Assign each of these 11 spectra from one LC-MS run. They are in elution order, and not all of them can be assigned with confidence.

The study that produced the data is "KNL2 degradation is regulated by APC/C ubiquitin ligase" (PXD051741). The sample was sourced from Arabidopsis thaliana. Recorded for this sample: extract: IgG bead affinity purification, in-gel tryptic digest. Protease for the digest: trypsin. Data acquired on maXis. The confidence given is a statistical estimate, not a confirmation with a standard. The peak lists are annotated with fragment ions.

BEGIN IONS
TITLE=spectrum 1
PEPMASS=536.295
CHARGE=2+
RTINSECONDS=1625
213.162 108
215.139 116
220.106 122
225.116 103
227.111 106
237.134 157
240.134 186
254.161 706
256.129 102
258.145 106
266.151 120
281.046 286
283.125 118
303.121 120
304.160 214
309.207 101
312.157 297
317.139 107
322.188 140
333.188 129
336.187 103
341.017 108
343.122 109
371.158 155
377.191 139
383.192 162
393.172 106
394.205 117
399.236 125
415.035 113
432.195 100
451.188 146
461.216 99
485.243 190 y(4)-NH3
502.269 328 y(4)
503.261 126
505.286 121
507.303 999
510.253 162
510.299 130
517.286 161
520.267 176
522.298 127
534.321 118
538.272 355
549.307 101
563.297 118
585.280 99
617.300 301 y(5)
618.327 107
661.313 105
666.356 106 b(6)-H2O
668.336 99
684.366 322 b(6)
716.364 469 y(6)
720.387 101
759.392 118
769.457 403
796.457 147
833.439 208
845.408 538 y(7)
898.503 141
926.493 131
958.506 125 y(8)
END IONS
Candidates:
  IIEVDNNVR - probable, 90%
Elemental formula: C45H78N14O16
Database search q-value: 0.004
Measured neutral mass: 1070.575 Da

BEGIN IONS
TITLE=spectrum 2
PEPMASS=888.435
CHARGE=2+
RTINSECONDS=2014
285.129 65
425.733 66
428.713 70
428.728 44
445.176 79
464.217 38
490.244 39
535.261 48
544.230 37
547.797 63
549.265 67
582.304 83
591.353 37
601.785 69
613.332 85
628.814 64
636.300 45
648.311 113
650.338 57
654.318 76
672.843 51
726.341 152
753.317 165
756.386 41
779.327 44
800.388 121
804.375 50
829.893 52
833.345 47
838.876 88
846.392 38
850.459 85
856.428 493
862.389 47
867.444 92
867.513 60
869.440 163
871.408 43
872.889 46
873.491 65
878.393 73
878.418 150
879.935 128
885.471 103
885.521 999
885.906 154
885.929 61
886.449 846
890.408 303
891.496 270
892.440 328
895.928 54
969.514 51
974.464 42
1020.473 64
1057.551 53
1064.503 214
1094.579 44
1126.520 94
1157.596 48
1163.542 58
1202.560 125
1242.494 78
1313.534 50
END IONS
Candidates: none found
Measured neutral mass: 1774.855 Da

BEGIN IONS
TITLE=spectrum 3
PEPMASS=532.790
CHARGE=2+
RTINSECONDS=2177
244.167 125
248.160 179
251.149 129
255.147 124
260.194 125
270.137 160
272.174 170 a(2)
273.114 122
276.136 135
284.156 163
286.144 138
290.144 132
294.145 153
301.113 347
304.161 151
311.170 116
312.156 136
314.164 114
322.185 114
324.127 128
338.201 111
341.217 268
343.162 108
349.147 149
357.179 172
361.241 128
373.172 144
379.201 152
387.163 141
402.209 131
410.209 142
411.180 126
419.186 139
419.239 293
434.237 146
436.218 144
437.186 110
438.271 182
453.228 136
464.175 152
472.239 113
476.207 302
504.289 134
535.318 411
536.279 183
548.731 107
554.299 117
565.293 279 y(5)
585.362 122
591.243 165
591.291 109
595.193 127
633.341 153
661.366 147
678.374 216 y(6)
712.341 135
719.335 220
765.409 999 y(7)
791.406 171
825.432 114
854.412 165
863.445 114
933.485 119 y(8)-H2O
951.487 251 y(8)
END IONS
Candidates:
  IWSLSTTTR - probable, 85%
Elemental formula: C47H77N13O15
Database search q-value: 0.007
Measured neutral mass: 1063.565 Da

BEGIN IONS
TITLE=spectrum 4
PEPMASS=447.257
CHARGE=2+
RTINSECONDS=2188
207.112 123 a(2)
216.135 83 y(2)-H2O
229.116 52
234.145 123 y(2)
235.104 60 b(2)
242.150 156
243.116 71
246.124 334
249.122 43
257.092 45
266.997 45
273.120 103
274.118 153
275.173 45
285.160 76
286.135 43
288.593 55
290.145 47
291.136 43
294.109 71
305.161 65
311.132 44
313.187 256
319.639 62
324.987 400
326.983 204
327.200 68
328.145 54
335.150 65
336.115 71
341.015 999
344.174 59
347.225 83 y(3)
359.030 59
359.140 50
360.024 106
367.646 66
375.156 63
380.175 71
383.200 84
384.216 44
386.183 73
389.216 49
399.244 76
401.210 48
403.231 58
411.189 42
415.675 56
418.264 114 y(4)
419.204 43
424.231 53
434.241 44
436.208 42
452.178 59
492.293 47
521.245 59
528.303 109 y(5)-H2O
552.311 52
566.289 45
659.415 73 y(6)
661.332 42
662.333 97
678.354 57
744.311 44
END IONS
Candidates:
  SFLQAISK - uncertain, 50%
Measured neutral mass: 892.499 Da

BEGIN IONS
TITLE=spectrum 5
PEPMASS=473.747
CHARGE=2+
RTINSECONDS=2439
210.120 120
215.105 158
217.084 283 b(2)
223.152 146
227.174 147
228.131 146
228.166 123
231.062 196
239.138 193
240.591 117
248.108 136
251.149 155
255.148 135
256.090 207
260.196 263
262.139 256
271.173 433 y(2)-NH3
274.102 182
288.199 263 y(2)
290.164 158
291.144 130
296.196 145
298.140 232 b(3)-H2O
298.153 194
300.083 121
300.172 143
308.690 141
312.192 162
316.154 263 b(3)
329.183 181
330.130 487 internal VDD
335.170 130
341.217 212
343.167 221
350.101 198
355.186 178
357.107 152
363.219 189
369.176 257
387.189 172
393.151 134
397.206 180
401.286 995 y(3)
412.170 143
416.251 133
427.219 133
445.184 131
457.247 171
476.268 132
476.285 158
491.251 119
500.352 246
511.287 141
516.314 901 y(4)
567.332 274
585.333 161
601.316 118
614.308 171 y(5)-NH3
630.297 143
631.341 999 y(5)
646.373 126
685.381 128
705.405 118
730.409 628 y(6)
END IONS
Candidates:
  SEVDDLLR - favoured, 65%
Measured neutral mass: 945.479 Da

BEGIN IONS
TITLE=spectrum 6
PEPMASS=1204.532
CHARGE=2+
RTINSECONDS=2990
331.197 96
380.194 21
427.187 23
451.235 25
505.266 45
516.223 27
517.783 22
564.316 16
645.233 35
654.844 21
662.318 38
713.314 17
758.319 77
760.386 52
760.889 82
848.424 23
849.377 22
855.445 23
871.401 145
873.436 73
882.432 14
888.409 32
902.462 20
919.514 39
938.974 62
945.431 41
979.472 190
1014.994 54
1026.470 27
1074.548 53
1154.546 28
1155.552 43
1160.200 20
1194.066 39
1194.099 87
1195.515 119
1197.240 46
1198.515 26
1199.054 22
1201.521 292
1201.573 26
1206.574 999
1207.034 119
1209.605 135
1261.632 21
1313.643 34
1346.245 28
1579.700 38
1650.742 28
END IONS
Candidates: none found
Measured neutral mass: 2407.049 Da

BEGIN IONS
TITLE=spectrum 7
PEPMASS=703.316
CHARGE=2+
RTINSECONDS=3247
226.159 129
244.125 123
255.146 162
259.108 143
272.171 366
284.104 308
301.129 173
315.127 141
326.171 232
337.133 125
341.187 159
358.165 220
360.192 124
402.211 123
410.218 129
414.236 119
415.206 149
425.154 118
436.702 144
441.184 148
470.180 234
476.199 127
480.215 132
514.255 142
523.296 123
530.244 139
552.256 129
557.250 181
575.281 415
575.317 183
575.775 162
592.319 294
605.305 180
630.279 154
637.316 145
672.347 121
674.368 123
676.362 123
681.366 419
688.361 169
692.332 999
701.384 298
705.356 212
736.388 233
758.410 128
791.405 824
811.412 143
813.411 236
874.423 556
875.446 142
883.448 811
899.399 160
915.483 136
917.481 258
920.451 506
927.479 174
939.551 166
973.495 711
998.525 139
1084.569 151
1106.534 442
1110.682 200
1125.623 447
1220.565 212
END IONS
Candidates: no peptide assigned
Measured neutral mass: 1404.617 Da
Seems to contain ions of: WNWEVSGFEPR/2 at m/z 703.83, with y(2) at 272.171 | b(2) at 301.129 | y(5) at 605.305 | y(6) at 692.332 | y(7) at 791.405 | y(8) at 920.451 | y(9) at 1106.534 | y(10) at 1220.565

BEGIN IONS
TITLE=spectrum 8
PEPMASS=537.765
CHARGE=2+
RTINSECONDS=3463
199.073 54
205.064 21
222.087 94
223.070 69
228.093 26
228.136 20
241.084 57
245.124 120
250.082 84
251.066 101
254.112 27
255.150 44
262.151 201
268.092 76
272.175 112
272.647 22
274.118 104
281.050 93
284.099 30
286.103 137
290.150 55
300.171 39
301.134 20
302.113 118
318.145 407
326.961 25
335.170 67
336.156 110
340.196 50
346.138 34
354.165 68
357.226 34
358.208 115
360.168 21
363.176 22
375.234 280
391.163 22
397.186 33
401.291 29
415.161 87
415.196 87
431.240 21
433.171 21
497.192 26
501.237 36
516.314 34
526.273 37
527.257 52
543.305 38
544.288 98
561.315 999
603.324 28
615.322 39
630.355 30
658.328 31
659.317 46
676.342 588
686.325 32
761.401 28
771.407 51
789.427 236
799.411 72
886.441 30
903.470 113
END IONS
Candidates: unassigned
Measured neutral mass: 1073.515 Da

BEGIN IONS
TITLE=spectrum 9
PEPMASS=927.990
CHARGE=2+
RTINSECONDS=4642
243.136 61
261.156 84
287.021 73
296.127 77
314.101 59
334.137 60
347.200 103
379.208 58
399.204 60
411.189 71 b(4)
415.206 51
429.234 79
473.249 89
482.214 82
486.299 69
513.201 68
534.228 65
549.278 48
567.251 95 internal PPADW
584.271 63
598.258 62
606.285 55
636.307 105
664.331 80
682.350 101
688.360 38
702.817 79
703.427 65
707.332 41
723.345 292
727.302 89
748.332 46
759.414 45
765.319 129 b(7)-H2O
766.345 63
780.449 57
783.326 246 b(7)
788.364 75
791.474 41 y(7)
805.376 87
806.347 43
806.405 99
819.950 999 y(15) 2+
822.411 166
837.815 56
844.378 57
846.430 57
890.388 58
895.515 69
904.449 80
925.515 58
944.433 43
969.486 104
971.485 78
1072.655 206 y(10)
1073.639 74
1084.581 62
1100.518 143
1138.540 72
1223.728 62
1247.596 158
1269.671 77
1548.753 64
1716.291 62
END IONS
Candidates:
  ESPPADWPAIAYVLLGR - uncertain, 55%
Measured neutral mass: 1853.965 Da

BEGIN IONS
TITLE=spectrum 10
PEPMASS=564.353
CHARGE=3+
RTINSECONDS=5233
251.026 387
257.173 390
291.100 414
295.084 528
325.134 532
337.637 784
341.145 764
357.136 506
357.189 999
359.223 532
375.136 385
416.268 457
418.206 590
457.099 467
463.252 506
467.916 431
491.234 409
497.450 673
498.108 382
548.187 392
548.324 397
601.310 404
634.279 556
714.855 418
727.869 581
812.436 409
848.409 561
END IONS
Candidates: unidentified
Measured neutral mass: 1690.037 Da

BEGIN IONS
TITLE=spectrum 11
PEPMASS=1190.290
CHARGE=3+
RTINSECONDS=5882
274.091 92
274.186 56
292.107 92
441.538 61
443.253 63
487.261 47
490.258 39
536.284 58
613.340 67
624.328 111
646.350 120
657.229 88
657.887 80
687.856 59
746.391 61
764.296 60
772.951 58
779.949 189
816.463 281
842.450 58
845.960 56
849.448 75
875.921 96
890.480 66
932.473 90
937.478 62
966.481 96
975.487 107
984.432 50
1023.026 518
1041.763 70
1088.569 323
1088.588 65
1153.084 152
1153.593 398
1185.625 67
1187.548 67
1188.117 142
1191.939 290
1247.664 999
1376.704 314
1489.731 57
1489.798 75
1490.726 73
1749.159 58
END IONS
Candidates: unknown
Measured neutral mass: 3567.848 Da